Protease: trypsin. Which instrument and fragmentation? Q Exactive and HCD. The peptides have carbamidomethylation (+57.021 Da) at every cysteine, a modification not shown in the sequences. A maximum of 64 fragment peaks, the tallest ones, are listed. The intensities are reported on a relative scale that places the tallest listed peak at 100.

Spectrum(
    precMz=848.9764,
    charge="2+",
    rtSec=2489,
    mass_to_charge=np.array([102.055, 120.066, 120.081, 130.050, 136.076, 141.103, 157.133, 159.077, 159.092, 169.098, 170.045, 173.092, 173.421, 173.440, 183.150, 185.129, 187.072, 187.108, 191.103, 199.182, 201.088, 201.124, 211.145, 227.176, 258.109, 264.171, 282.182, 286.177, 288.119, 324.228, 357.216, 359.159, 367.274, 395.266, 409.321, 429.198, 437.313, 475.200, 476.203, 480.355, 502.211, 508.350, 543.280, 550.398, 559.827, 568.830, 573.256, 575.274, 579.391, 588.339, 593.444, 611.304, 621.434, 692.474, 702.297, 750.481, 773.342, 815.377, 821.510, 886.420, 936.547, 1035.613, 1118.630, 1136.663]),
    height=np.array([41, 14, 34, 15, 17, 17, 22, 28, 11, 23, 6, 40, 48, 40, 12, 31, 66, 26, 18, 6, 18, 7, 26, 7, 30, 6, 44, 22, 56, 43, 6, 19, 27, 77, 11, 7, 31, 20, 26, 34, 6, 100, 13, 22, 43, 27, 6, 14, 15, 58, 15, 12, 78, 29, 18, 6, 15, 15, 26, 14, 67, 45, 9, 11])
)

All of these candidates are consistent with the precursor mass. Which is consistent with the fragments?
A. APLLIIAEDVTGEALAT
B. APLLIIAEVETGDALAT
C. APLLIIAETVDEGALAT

A (APLLIIAEDVTGEALAT).

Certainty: confident, 99%
Peak assignments: 102.055 = y1-H2O | 120.066 = y1 | 141.103 = a2 | 157.133 = IA-CO internal | 159.077 = TG internal | 169.098 = b2 | 173.092 = y2-H2O | 183.150 = PL-CO internal | 185.129 = IA internal | 187.072 = GE internal | 191.103 = y2 | 199.182 = LL-CO internal | 201.088 = AE internal | 201.124 = VT internal | 211.145 = PL internal | 227.176 = LL internal | 258.109 = GEA internal | 264.171 = b3-H2O | 282.182 = b3 | 286.177 = y3-H2O | 288.119 = TGE internal | 324.228 = PLL internal | 357.216 = y4-H2O | 359.159 = TGEA internal | 367.274 = a4 | 395.266 = b4 | 429.198 = IAED internal | 437.313 = PLLI internal | 480.355 = a5 | 508.350 = b5 | 543.280 = y6-H2O | 550.398 = PLLII internal | 593.444 = a6 | 621.434 = b6 | 692.474 = b7 | 821.510 = b8 | 936.547 = b9 | 1035.613 = b10 | 1136.663 = b11